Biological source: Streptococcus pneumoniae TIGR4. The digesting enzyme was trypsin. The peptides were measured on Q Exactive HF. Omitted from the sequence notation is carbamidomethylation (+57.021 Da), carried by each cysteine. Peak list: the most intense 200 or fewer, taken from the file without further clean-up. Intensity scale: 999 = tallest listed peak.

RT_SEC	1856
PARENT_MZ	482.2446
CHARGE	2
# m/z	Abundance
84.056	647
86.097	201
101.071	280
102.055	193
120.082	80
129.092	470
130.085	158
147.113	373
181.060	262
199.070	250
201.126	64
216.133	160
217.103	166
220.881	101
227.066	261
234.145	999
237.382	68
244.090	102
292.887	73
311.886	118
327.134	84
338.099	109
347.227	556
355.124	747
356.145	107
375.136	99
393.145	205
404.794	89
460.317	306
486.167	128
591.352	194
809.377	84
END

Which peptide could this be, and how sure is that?
EDQMLLSK
ID confidence: firm
Other contenders: -

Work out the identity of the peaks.
y1 (147.113); y2 (234.145); y3 (347.227); y4 (460.317); y5 (591.352); y1-NH3 (130.085); y2-H2O (216.133); b2-H2O (227.066); b3-H2O (355.124); b4-H2O (486.167); a1 (102.055); internal LS (201.126); internal DQM (375.136); imm. L/I (86.097); imm. Q (101.071)

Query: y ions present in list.
y1, y2, y3, y4 and y5.

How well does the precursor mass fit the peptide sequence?
Expected m/z 482.2444; deviation +0.4 ppm.

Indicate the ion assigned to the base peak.
The identity of the m/z 234.145 peak is y2: the last 2 residues (SK), charge 1+.